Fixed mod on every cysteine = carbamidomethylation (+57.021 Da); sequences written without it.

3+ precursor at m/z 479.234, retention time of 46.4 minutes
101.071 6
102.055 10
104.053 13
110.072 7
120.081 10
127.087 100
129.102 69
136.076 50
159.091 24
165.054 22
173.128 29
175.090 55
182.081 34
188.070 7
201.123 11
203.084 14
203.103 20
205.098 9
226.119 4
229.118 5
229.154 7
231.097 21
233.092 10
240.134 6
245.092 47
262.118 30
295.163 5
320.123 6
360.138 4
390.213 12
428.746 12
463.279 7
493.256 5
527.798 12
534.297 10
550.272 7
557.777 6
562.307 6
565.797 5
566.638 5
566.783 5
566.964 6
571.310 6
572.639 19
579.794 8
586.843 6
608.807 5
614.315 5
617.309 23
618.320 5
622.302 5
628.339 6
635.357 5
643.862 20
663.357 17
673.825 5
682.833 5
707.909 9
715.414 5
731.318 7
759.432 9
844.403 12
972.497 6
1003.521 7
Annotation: 102.055: E immonium; 104.053: M immonium; 159.091: W immonium; 175.090: a2; 203.084: b2; 262.118: y2; 360.138: internal-TEE; 390.213: y3; 493.256: y8-H2O++; 557.777: y9-H2O++; 566.783: y9++; 617.309: y10++; 673.825: y11-H2O++; 682.833: y11++; 1003.521: y8
Match: AMTEEEKNIKWG
Conf.: 99%
Mods: none
Formula: C62H98N16O21S
Theoretical neutral mass: 1434.6813 Da
Backbone bonds with an ion: 6 of 11
Protein match: Elongation factor Tu, mitochondrial (TUFM, P49411)
Precursor neutral mass: 1434.680 Da

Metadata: The sample analysed here came from Homo sapiens. Conditions of this sample: material: prefrontal cortex, sarkosyl-insoluble filament extract; clinical group: FTLD-TDP type C; extract: sarkosyl-insoluble, chymotrypsin digest; fraction: 3. Enzyme used for proteolysis: chymotrypsin. Instrument: Q Exactive Plus, HCD.